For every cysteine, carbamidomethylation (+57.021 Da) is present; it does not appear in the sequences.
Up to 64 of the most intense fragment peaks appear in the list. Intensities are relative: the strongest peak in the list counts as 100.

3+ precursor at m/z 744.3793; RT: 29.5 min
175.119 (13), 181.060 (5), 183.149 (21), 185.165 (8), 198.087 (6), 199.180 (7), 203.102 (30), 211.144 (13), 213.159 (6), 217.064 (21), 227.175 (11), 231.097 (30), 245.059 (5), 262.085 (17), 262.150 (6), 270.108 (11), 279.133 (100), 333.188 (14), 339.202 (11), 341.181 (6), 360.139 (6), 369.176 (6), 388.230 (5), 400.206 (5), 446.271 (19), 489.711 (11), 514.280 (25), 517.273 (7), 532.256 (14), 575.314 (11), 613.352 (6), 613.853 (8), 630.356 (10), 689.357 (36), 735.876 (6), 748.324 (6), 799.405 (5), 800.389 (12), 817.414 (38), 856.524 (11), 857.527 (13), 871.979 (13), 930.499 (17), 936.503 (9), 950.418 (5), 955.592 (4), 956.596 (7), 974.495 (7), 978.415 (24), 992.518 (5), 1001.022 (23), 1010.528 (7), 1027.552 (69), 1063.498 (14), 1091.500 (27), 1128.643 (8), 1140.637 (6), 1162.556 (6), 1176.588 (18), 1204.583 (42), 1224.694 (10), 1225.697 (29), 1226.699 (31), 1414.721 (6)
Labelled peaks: 175.119 [y1], 183.149 [int LP-CO], 199.180 [int IL-CO], 203.102 [a2], 211.144 [int LP], 227.175 [int IL], 231.097 [b2], 262.150 [y2], 333.188 [y3], 339.202 [int PLQ], 360.139 [b3], 400.206 [y7-H2O++], 446.271 [y4], 489.711 [b8++], 514.280 [y9++], 575.314 [y5], 689.357 [y6], 799.405 [y7-H2O], 800.389 [y7-NH3], 817.414 [y7], 871.979 [y15++], 930.499 [y8], 936.503 [y16++], 950.418 [a8], 978.415 [b8], 992.518 [y17-NH3++], 1001.022 [y17++], 1010.528 [y9-NH3], 1027.552 [y9], 1063.498 [a9], 1091.500 [b9], 1140.637 [y10], 1176.588 [a10], 1204.583 [b10], 1414.721 [b12]
Ranking:
1) TEEEGFREILPLQNEIASR [99%]
Precursor error: -3.1 ppm | Bond coverage: 14 of 18 | Protein match: Putative competence-damage inducible protein (cinA, A3DEA5) | Position in protein: 226-244 | Taxon: Acetivibrio thermocellus | Residues whose order the peaks leave open: T1-E2, G5-E8

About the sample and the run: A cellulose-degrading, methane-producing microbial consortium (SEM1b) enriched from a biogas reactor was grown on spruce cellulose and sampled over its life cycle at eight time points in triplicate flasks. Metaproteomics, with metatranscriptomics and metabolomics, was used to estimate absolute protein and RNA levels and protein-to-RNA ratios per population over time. Experimental condition: organism: SEM1b microbial consortium (Ruminiclostridium thermocellum, Coprothermobacter proteolyticus, Methanothermobacter thermautotrophicus and others); material: cells from culture; medium: spruce cellulose medium; time: 18 h. Protease for the digest: trypsin. Fragmentation by HCD; spectra measured on Q Exactive.